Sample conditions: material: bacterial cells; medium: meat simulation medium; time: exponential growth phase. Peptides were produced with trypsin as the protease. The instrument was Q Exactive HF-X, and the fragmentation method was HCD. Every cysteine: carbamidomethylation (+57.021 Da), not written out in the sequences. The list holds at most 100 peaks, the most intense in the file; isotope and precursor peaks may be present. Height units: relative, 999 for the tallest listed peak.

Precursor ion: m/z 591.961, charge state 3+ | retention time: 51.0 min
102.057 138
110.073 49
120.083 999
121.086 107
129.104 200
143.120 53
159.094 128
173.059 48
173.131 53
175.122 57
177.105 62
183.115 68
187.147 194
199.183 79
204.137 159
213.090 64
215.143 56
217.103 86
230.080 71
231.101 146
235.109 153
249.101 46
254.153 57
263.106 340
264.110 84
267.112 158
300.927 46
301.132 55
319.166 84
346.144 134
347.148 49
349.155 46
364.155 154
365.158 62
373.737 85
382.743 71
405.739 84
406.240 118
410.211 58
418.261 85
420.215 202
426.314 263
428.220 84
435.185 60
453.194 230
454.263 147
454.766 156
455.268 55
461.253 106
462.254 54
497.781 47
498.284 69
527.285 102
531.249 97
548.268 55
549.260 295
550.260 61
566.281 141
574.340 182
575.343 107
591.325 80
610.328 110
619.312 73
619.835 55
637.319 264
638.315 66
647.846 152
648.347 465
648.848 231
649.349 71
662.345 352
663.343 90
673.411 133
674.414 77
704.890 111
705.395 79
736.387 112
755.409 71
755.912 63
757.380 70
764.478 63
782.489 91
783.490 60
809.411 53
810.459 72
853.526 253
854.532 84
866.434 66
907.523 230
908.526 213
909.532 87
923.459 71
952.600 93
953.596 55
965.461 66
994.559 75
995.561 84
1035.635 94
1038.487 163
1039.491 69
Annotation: 204.137: y2; 319.166: y3; 420.215: y4; 549.260: y5; 662.345: y6; 809.411: y7; 866.434: y8; 923.459: y9; 1038.487: y10; 267.112: b2; 453.194: b3; 566.281: b4; 637.319: b5; 736.387: b6; 965.461: b9; 129.104: y1-H2O; 531.249: y5-H2O; 249.101: b2-H2O; 435.185: b3-H2O; 548.268: b4-H2O; 619.312: b5-H2O; 102.057: a1; 230.080: internal-N[+0.9840]GG; 110.073: imm. H; 120.083: imm. F; 159.094: imm. W; 121.086: imm. F M+1; 550.260: y5 M+1; 663.343: y6 M+1; 1039.491: y10 M+1
Candidate: EHWIAVN[+0.9840]GGFLETDGK
Chance of being right: 0.99
PTMs: deamidation on N7; Organism: Brochothrix thermosphacta; Neutral mass: 1772.861 Da